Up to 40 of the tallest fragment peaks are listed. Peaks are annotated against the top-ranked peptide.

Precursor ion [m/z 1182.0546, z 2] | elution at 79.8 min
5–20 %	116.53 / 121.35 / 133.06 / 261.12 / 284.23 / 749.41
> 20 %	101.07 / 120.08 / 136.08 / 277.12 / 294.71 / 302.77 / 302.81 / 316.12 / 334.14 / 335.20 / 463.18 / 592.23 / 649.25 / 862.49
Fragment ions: 101.07 Q immonium; 120.08 F immonium; 136.08 Y immonium; 277.12 int(FE); 316.12 b3; 334.14 int(ADF); 335.20 y3; 463.18 b4; 592.23 b5; 649.25 b6; 749.41 y7; 862.49 y8
Suggested sequence: (+42.01)-SADFEGYEQDFAVLTAEITSK
Confidence: highly likely
Molecular formula: C105H155N23O39; Observed mass: 2362.095 Da

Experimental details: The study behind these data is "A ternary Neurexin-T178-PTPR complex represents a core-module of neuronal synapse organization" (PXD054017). Species listed for the study: Mus musculus and Rattus norvegicus. Proteolysis was carried out with trypsin. The method of fragmentation was HCD.